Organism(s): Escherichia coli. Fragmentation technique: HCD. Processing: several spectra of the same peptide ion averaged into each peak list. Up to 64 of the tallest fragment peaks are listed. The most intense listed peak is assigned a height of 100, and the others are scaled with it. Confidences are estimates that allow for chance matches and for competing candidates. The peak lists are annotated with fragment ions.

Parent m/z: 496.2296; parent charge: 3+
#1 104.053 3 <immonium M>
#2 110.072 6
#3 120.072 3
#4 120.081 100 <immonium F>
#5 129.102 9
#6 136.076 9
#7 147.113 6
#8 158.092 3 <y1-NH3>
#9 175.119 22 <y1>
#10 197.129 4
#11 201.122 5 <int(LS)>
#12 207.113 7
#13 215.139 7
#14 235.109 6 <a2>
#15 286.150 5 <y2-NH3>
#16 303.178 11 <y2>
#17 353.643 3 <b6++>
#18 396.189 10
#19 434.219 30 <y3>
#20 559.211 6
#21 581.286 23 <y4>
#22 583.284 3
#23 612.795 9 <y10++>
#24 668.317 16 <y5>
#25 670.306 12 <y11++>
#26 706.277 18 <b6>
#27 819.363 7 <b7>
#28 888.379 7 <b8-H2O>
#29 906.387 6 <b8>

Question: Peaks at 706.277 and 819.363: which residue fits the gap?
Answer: The peaks are 113.086 apart, matching leucine or isoleucine (L/I) with residue mass 113.084.

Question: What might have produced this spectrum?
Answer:
1. FDDRGDLSFMQR (99%)

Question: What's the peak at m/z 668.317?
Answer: Identity of m/z 668.317: y5 - the last 5 residues (SFMQR), charge 1+.

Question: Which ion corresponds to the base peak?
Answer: m/z: 120.081 | Ion: immonium F | Description: the immonium ion of phenylalanine